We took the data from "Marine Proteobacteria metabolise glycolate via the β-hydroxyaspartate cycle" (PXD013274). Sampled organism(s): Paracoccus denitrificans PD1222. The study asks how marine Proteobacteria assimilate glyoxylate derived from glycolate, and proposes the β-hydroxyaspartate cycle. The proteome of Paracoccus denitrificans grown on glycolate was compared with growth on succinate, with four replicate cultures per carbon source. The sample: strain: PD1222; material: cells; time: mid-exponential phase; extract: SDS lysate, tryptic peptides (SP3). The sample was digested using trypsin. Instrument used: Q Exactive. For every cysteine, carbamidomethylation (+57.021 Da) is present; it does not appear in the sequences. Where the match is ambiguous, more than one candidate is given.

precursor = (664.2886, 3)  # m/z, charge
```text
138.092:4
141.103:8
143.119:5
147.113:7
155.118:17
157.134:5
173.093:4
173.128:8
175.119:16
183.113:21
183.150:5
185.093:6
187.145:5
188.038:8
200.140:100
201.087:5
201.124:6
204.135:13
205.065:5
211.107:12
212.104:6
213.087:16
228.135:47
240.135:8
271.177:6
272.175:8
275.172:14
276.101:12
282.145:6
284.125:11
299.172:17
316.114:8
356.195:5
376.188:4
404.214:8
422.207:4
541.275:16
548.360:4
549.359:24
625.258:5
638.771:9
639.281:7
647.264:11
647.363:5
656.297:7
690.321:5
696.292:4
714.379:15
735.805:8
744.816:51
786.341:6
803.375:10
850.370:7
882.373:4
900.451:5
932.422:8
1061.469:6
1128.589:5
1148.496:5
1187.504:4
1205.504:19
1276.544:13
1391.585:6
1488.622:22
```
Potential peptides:
* NLAGM[Oxidation]PDAGSEEFDHEAGK (prob. 99%)
Theoretical neutral mass: 1989.8374 Da; Precursor mass error: +3.3 ppm; Matched intensity: 70%; Backbone bonds with an ion: 17 of 18; Neutral mass: 1989.844 Da
Peak assignments:
```text
138.092:4 <y3++>
141.103:8 <?>
143.119:5 <?>
147.113:7 <y1>
155.118:17 <?>
157.134:5 <?>
173.093:4 <int. EA-CO>
173.128:8 <?>
175.119:16 <?>
183.113:21 <?>
183.150:5 <?>
185.093:6 <int. PD-CO>
187.145:5 <?>
188.038:8 <?>
200.140:100 <a2>
201.087:5 <int. EA>
201.124:6 <?>
204.135:13 <y2>
205.065:5 <int. GM[Oxidation]>
211.107:12 <b2-NH3>
212.104:6 <?>
213.087:16 <int. PD>
228.135:47 <b2>
240.135:8 <?>
271.177:6 <a3>
272.175:8 <?>
275.172:14 <y3>
276.101:12 <int. AGM[Oxidation]>
282.145:6 <b3-NH3>
284.125:11 <int. PDA>
299.172:17 <b3>
316.114:8 <?>
356.195:5 <b4>
376.188:4 <?>
404.214:8 <y4>
422.207:4 <?>
541.275:16 <y5>
548.360:4 <?>
549.359:24 <?>
625.258:5 <?>
638.771:9 <y12++>
639.281:7 <y6-NH3>
647.264:11 <?>
647.363:5 <?>
656.297:7 <y6>
690.321:5 <?>
696.292:4 <y13++>
714.379:15 <?>
735.805:8 <y14-H2O++>
744.816:51 <y14++>
786.341:6 <b8>
803.375:10 <y7>
850.370:7 <y17-CH4SO++>
882.373:4 <y17++>
900.451:5 <?>
932.422:8 <y8>
1061.469:6 <y9>
1128.589:5 <?>
1148.496:5 <y10>
1187.504:4 <y11-H2O>
1205.504:19 <y11>
1276.544:13 <y12>
1391.585:6 <y13>
1488.622:22 <y14>
```